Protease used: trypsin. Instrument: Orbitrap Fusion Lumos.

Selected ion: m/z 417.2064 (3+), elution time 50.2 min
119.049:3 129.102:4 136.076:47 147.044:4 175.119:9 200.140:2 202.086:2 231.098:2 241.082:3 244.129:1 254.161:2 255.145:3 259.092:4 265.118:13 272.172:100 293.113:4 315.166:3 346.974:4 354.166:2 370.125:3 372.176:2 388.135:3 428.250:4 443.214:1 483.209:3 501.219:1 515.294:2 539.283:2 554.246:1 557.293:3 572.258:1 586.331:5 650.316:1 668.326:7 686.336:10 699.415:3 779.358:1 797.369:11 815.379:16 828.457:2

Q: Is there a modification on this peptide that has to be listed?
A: Nope.

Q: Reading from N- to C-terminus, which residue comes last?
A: Arginine, R.

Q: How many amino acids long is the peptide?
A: Its length is 10 residues.

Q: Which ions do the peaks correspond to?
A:
175.119  y1
272.172  y2
515.294  y4
586.331  y5
699.415  y6
828.457  y7
293.113  b2
254.161  y2-H2O
255.145  y2-NH3
265.118  a2
200.140  internal AK
231.098  internal EE-CO
241.082  internal EE-H2O
244.129  internal KD
259.092  internal EE
315.166  internal AKD
354.166  internal EEL-H2O
370.125  internal EEE-H2O
372.176  internal EEL
388.135  internal EEE
428.250  internal LAKD
443.214  internal EELA
501.219  internal EEEL
136.076  imm Y

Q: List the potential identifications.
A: YEEELAKDPR
Confidence: 0.99